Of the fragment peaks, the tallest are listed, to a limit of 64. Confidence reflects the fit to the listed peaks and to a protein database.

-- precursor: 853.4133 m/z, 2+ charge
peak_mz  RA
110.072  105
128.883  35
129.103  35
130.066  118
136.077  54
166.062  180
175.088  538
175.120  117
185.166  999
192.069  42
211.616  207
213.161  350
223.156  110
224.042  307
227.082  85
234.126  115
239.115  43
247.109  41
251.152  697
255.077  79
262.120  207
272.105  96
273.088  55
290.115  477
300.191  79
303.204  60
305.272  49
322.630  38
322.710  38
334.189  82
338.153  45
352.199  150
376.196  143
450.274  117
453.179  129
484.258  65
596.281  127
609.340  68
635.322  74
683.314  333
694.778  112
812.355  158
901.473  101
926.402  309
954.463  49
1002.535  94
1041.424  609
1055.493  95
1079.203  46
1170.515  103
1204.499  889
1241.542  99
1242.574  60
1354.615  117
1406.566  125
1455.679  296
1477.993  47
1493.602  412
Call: LHTLADYQETEMVR (99%)
PTMs: none
Chemical formula: C73H116N20O25S
Matched intensity: 20%
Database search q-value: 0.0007
Protein: Uncharacterized protein YceG (yceG, O34809)
Protein positions: 340-353
Protein's organism: Bacillus subtilis
Order not shown by the fragments: L1-H2, Y7-E9, T10-V13
Explained peaks:
ion	m/z
imm H	110.072
imm Y	136.077
y1	175.120
a2	223.156
b2	251.152
b3-H2O	334.189
b3	352.199
y5	635.322
y8	1055.493
y9	1170.515
y10	1241.542
y11	1354.615
y12	1455.679

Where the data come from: The sample was obtained from Bacillus subtilis subsp. subtilis str. 168. The peptides come from proteins digested with trypsin. Instrument used: Q Exactive.